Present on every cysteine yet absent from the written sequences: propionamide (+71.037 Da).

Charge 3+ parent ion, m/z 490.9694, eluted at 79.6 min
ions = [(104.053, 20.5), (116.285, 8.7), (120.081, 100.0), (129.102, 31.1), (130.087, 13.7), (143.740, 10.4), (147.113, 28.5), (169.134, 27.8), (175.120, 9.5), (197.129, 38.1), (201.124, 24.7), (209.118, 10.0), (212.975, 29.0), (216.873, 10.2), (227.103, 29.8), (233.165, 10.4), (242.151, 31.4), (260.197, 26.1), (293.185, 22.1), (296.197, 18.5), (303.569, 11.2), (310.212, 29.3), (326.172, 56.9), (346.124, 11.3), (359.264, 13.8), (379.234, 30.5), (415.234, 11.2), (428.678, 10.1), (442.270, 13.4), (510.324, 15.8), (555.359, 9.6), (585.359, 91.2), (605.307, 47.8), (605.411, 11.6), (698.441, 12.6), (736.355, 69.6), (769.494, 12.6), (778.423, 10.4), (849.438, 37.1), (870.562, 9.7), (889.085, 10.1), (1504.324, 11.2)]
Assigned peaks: 147.11 is y1 +K | 260.20 is y2 +I | 359.26 is y3 +V | 585.36 is y5 +PE | 293.19 is y5++ | 698.44 is y6 +L | 769.49 is y7 +A | 242.15 is b2 +LQ | 442.27 is b4 +VT | 555.36 is b5 +I | 129.10 is y1-H2O | 130.09 is y1-NH3 | 326.17 is int(PEV) | 120.08 is immonium F
Top candidate: LQVTIFALPEVIK
Chance of being right: 0.99
PTMs: none | Formula: C71H119N15O18 | Calculated monoisotopic mass: 1469.8858 Da | Precursor mass error: +0.4 ppm | Matched intensity: 45% | Cleavages seen: 9 of 12 | Neutral mass: 1469.886 Da | Residues whose order the peaks leave open: L1-Q2, V3-T4, P9-E10

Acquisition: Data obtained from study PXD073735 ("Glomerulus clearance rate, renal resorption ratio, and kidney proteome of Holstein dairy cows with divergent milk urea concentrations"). Material from Bos taurus was analysed. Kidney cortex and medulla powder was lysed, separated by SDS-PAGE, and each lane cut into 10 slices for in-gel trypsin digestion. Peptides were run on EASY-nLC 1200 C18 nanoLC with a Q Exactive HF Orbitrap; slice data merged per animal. Sample conditions: strain: German Holstein; material: kidney cortex and medulla; medium: total mixed ration, 15% crude protein. The peptides result from digestion with trypsin. What were the spectra measured on? Q Exactive HF.